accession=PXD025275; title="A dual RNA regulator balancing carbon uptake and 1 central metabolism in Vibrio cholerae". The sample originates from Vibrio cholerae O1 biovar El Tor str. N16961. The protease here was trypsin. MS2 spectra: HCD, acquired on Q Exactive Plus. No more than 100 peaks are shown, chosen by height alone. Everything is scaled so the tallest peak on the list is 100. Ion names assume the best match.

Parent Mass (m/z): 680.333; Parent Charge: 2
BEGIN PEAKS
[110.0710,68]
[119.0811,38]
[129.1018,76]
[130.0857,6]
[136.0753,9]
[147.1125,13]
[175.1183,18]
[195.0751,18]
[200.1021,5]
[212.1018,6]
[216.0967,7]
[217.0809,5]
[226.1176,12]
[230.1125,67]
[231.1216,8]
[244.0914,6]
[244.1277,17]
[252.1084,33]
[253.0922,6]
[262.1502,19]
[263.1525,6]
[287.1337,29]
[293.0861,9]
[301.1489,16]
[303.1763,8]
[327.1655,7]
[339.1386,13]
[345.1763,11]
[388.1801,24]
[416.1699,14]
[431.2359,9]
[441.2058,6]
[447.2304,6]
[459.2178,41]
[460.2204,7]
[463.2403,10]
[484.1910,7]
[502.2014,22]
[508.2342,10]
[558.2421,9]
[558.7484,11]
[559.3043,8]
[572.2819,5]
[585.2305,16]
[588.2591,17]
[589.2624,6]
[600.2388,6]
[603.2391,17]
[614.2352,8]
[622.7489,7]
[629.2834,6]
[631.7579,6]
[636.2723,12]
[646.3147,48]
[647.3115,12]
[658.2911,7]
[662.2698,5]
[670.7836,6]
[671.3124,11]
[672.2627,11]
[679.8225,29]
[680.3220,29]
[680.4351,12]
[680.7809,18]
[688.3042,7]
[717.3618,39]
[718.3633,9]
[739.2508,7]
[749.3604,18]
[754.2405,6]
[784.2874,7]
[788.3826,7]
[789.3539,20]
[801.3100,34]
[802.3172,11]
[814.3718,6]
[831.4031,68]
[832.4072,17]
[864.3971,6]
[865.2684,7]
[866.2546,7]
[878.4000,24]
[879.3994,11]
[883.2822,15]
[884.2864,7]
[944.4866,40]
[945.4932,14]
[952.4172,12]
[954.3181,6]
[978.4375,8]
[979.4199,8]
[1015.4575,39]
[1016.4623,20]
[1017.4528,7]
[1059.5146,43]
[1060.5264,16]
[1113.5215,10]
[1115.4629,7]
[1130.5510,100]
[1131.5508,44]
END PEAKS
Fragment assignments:
- y1+, 175.1183
- b2-H2O+, 212.1018
- b2+, 230.1125
- int(ASQ), 287.1337
- b3+, 301.1489
- y2+, 303.1763
- y3+, 431.2359
- y6+, 717.3618
- y6+ 13C, 718.3633
- y7-NH3+, 814.3718
- y7+, 831.4031
- y7+ 13C, 832.4072
- y8+, 944.4866
- y8+ 13C, 945.4932
- y9+, 1059.5146
- y9+ 13C, 1060.5264
- y10-NH3+, 1113.5215
- y10+, 1130.5510
- y10+ 13C, 1131.5508
Best hit: TQADLNASQQQR
ID confidence: 99%
Mods: none
Chemical formula: C53H90N20O22
Calculated monoisotopic mass: 1358.6539 Da
Intensity explained: 32%
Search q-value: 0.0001
Organism: Vibrio cholerae